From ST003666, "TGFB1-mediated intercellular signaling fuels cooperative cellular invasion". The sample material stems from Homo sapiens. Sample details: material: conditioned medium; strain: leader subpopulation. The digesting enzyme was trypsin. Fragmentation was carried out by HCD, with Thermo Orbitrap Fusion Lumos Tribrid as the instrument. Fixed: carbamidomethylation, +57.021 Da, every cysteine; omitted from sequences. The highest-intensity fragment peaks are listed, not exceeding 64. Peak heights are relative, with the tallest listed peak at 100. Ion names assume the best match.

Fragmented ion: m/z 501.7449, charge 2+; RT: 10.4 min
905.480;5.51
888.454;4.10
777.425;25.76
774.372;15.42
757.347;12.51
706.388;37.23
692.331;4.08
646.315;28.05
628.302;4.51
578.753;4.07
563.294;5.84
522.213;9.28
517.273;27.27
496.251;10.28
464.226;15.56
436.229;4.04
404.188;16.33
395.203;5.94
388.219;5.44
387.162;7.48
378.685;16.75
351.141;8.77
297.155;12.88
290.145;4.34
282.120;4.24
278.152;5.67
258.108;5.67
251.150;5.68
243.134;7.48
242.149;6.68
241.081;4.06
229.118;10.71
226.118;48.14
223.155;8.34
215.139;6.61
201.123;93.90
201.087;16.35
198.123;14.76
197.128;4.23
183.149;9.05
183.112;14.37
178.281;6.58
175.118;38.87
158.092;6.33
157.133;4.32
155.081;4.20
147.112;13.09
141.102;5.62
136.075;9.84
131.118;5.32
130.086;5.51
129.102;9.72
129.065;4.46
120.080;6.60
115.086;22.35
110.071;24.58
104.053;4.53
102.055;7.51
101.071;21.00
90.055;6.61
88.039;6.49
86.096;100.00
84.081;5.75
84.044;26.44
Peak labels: 86.096 L/I immonium | 201.123 a2 | 175.118 y1 | 646.315 y5 | 517.273 y4 | 84.044 E-H2O immonium | 101.071 Q immonium | 378.685 y6-H2O++ | 404.188 y3 | 774.372 y6 | 757.347 y6-NH3 | 229.118 b2 | 102.055 E immonium | 387.162 y3-NH3 | 243.134 EL internal | 242.149 LQ internal | 215.139 EL-CO internal | 88.039 a1 | 158.092 y1-NH3 | 258.108 QE internal | 628.302 y5-H2O | 290.145 y2
Potential peptides:
  DLQELNDR [confident]
Formula: C40H67N13O17; Theoretical neutral mass: 1001.4778 Da; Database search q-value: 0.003; Protein match: Prelamin-A/C (LMNA, P02545); Species: Homo sapiens; Peptide ends: one end was not made by the enzyme